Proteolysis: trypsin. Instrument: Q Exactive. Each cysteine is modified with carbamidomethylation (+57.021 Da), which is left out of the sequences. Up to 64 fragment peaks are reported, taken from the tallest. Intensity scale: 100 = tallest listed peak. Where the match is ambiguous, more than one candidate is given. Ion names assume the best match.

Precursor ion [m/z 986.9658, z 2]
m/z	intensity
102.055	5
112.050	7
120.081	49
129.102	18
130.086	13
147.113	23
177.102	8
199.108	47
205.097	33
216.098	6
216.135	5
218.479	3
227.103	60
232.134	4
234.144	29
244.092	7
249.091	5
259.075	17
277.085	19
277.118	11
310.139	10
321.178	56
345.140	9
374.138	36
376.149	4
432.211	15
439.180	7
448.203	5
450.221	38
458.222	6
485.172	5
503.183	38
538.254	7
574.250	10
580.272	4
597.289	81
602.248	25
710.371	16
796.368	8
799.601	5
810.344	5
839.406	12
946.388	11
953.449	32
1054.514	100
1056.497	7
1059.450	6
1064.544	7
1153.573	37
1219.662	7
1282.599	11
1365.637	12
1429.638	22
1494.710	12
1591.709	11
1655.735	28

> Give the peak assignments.
102.055 [immonium E], 120.081 [immonium F], 129.102 [y1-18], 130.086 [y1-17], 147.113 [y1], 177.102 [a2], 199.108 [int PE-28], 205.097 [b2], 216.098 [int TN], 216.135 [y2-18], 227.103 [int PE], 234.144 [y2], 244.092 [int NE], 249.091 [int EM[+15.9949]-28], 259.075 [int EM[+15.9949]-18], 277.085 [int EM[+15.9949]], 277.118 [int FE], 321.178 [y3], 345.140 [int TNE], 374.138 [int PEM[+15.9949]], 432.211 [y4-18], 450.221 [y4], 458.222 [int TNEI], 503.183 [int PEM[+15.9949]E], 580.272 [y5-17], 597.289 [y5], 602.248 [int PEM[+15.9949]EV], 710.371 [y6], 839.406 [y7], 953.449 [y8], 1054.514 [y9], 1153.573 [y10], 1282.599 [y11], 1429.638 [y12], 1655.735 [y14]

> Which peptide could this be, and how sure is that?
FGLPEM[+15.9949]EVTNEIFESSK
Chance of being right: 99%